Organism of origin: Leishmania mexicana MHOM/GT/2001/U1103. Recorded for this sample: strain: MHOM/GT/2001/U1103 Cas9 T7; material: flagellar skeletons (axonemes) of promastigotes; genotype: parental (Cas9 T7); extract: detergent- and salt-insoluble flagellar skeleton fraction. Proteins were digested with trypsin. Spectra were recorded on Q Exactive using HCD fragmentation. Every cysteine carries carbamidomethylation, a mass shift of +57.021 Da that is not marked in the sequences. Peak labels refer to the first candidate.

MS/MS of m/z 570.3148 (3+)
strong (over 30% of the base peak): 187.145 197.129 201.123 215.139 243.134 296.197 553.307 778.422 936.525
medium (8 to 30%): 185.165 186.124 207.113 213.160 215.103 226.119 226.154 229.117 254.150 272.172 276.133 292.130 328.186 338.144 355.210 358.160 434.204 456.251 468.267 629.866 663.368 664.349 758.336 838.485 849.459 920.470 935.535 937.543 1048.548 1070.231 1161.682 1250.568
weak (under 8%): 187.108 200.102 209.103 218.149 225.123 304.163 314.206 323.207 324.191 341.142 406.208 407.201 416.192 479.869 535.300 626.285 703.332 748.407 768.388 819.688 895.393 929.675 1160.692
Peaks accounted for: 218.149 (y2 +AK) | 355.210 (y3 +H) | 456.251 (y4 +T) | 553.307 (y5 +P) | 778.422 (y7 +PQ) | 849.459 (y8 +A) | 1048.548 (y11 +GAA) | 215.139 (b2 +LT) | 314.206 (b3 +V) | 201.123 (y2-NH3) | 535.300 (y5-H2O) | 663.368 (y6-H2O) | 664.349 (y6-NH3) | 197.129 (b2-H2O) | 296.197 (b3-H2O) | 187.145 (a2) | 185.165 (int. VL-CO) | 200.102 (int. GAA) | 209.103 (int. HA) | 213.160 (int. VL) | 226.119 (int. PQ) | 276.133 (int. FGA) | 292.130 (int. SFG) | 407.201 (int. PTHA)
Top hit: LTVLSFGAAAPQPTHAK (probable)
Calculated monoisotopic mass: 1707.9308 Da
Error: -4.8 ppm
Share of listed intensity explained: 57%
Backbone bonds with an ion: 9 of 16
Source protein: Uncharacterized protein (LMXM_30_1230, E9B1S1)
Precursor neutral mass: 1707.923 Da
Order not shown by the fragments: L1-T2, L4-F6, G7-A9, P11-Q12, A16-K17